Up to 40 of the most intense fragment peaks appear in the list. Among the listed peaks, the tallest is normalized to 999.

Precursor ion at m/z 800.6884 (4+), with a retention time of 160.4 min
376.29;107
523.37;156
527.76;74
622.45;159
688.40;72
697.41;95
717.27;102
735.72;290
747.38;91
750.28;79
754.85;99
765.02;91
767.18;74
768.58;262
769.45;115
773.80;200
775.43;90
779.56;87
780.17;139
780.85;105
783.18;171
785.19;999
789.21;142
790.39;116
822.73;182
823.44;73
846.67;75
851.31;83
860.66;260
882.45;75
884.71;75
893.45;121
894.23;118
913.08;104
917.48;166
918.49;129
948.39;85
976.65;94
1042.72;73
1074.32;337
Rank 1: [TMT6plex]-FWVLAAHPNLNLFAAGHDGGM[Oxidation]IVFK[TMT6plex]
Confidence: near certain
Molecular formula: C146[13C]8H229N35[15N]2O35S
Precursor error: +1.2 ppm
Share of listed intensity explained: 25%
Bonds covered: 12 of 24
Species: Homo sapiens
Order not shown by the fragments: F1-L4, P8-A15, D18-G20
Peak labels: 822.73 = b21+++; 917.48 = b6; 622.45 = y3; 523.37 = y2; 893.45 = b23+++; 376.29 = y1; 697.41 = b17+++; 976.65 = b16++; 775.43 = b4; 948.39 = b15++; 846.67 = b5; 882.45 = y5; 527.76 = b7++

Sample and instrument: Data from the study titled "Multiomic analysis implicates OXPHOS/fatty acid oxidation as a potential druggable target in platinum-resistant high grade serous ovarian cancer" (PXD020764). The analysed material came from Homo sapiens. The digest was prepared with trypsin. Setup: Orbitrap Fusion, CID. MS2 resolution: low (0.5 m/z tolerance).